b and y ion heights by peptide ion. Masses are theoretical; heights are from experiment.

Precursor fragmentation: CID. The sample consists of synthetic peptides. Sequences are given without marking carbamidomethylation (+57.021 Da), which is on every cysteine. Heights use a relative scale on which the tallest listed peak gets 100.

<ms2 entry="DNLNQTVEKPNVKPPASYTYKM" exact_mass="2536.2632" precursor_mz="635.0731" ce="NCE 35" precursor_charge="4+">
<mass_to_charge>1495.76 1352.68 1284.67 1253.61 1211.63 1154.60 1139.57 1130.57 1098.06 1057.50 1049.03 1042.52 1041.04 998.51 977.01 960.45 926.49 916.98 914.42 876.95 873.46 863.40 837.94 808.09 789.42 785.38 754.05 748.38 705.33 699.86 694.36 686.31 676.84 651.68 617.99 611.65 585.26 584.97 582.64 570.29 558.97 542.26 529.25 526.61 494.26 457.20 441.22 432.20 428.89 396.68 395.87 353.17 343.16 278.15 271.64 230.08 221.11</mass_to_charge>
<intensity>1 1 1 1 1 1 1 2 1 7 1 1 2 1 2 3 1 2 2 5 2 2 1 3 1 100 3 26 5 4 74 4 3 61 78 6 31 41 3 10 4 30 16 2 2 5 4 1 1 1 1 1 9 1 1 19 1</intensity>
<annotation>"y13+" "b12+" "y11+" "b11+" "y21++" "y20++" "b10+" "b20++" "y19++" "y9+" "b19++" "b9+" "y18++" "b18++" "y17++" "y8+" "y16++" "b17++" "b8+" "y15++" "b16++" "y7+" "b15++" "y21+++" "b14++" "b7+" "b20+++" "y13++" "y5+" "y12++" "y18+++" "b6+" "b12++" "y17+++" "y16+++" "b17+++" "b5+" "y15+++" "b16+++" "b10++" "b15+++" "y4+" "y9++" "b14+++" "b13+++" "b4+" "y3+" "y7++" "y11+++" "y6++" "y10+++" "y5++" "b3+" "y2+" "y4++" "b2+" "y3++"</annotation>
</ms2>

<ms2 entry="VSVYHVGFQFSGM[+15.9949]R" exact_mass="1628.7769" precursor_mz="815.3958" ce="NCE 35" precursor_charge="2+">
<mass_to_charge>1455.67 1443.68 1344.62 1308.64 1251.62 1181.55 1164.58 1044.49 1017.52 945.42 889.46 888.40 765.86 742.39 741.33 728.34 722.35 685.37 672.81 626.31 613.28 591.28 586.30 582.80 522.75 473.22 466.21 449.24 445.23 379.18 322.15 286.18</mass_to_charge>
<intensity>3 1 3 2 4 20 9 48 9 100 13 11 12 16 12 1 17 59 30 1 10 28 28 1 1 1 4 1 1 1 1 1</intensity>
<annotation>"b13+" "y12+" "y11+" "b12+" "b11+" "y10+" "b10+" "y9+" "b9+" "y8+" "b8+" "y7+" "y13++" "b7+" "y6+" "b13++" "y12++" "b6+" "y11++" "b11++" "y5+" "y10++" "b5+" "b10++" "y9++" "y8++" "y4+" "b4+" "b8++" "y3+" "y2+" "b3+"</annotation>
</ms2>

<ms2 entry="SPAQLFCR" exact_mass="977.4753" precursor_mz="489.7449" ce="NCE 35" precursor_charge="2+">
<mass_to_charge>891.45 804.37 794.40 723.36 644.34 595.30 497.27 482.22 446.23 397.70 384.19 362.18 335.15 298.15 256.13 185.09 175.12</mass_to_charge>
<intensity>1 5 45 54 7 100 9 75 61 15 28 2 21 2 17 13 5</intensity>
<annotation>"y7+" "b7+" "y6+" "y5+" "b6+" "y4+" "b5+" "y3+" "y7++" "y6++" "b4+" "y5++" "y2+" "y4++" "b3+" "b2+" "y1+"</annotation>
</ms2>

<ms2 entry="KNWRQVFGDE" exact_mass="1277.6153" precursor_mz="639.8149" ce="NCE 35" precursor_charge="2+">
<mass_to_charge>1150.53 1131.57 1036.48 1016.54 959.52 850.41 812.45 713.38 694.30 585.33 575.77 566.29 566.25 518.75 508.77 480.26 467.18 429.22 406.73 357.20 320.11 263.09 243.15</mass_to_charge>
<intensity>27 1 12 2 6 6 25 4 1 5 5 100 100 1 4 19 14 1 2 1 8 4 1</intensity>
<annotation>"y9+" "b9+" "y8+" "b8+" "b7+" "y7+" "b6+" "b5+" "y6+" "b4+" "y9++" "b9++" "y5+" "y8++" "b8++" "b7++" "y4+" "b3+" "b6++" "b5++" "y3+" "y2+" "b2+"</annotation>
</ms2>

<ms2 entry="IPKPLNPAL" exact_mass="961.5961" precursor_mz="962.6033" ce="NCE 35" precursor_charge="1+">
<mass_to_charge>849.52 831.51 760.47 752.47 663.42 624.37 549.38 527.32 436.29 414.23 339.24 300.19</mass_to_charge>
<intensity>26 32 13 56 100 68 10 1 12 8 7 2</intensity>
<annotation>"y8+" "b8+" "b7+" "y7+" "b6+" "y6+" "b5+" "y5+" "b4+" "y4+" "b3+" "y3+"</annotation>
</ms2>

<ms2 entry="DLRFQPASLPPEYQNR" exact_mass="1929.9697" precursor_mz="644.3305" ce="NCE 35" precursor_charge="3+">
<mass_to_charge>1174.59 1125.61 1103.55 1028.55 1016.52 915.47 908.48 903.43 878.94 828.44 821.91 806.38 757.89 709.33 700.35 676.35 660.35 636.32 611.83 587.80 580.28 563.31 552.28 532.29 514.78 508.76 458.24 452.22 417.22 414.72 385.22 379.20 330.68 290.65 289.16 229.12 209.11 193.11</mass_to_charge>
<intensity>1 1 2 31 1 4 1 49 1 2 1 9 1 1 1 1 2 8 1 1 1 12 3 1 31 4 5 100 1 4 1 1 1 1 1 1 1 1</intensity>
<annotation>"y10+" "b10+" "y9+" "b9+" "y8+" "b8+" "y15++" "y7+" "b15++" "b7+" "b14++" "y6+" "b13++" "y5+" "y12++" "b12++" "b5+" "y11++" "b11++" "y10++" "y4+" "b10++" "y9++" "b4+" "b9++" "y8++" "b8++" "y7++" "y3+" "b7++" "b3+" "b6++" "b5++" "y4++" "y2+" "b2+" "y3++" "b3++"</annotation>
</ms2>